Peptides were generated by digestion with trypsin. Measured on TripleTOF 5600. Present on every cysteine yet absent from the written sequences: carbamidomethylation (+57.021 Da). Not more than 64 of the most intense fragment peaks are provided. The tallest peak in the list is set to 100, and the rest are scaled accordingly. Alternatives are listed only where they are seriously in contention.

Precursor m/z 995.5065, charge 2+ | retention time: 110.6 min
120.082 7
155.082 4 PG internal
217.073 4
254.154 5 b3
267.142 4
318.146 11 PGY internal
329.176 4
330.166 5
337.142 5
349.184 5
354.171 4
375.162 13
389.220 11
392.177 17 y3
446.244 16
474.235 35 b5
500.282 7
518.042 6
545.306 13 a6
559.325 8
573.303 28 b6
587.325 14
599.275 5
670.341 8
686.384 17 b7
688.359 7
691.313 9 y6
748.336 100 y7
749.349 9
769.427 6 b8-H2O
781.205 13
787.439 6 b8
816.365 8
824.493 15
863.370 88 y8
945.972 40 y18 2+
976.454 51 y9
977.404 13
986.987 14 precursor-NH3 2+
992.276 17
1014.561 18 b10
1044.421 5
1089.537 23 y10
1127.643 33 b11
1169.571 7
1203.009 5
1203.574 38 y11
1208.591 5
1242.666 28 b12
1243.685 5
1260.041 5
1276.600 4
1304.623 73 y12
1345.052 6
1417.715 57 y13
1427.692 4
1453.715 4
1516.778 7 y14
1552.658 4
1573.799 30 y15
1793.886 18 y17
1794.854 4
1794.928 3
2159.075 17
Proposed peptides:
1. VPGYGVITNIIN(deam)GGLECGR | 99%
Modifications: deamidation on N12; Formula: C86H140N24O28S; Theoretical neutral mass: 1988.9990 Da; Share of listed intensity explained: 73%; Order not shown by the fragments: G14-E16, C17-R19